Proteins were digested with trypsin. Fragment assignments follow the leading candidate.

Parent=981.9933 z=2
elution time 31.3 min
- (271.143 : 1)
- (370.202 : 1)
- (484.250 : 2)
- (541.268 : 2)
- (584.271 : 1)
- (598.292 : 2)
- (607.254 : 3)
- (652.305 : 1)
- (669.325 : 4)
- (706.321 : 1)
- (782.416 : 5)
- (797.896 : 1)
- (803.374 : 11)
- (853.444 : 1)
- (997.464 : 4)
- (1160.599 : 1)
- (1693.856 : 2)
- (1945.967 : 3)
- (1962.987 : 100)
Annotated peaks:
ion	m/z
b2	271.143
b3	370.202
b4	484.250
b5	541.268
b6	598.292
y6	607.254
b7-NH3	652.305
b7	669.325
y7	706.321
b8	782.416
y8	803.374
b9	853.444
y10	997.464
b12	1160.599
Interpretation: [Carbamidomethyl]-VNVNGGAIALGHPVGASGC[Carbamidomethyl]R
How sure: 70%
Other contenders: nothing close
Neutral mass: 1961.972 Da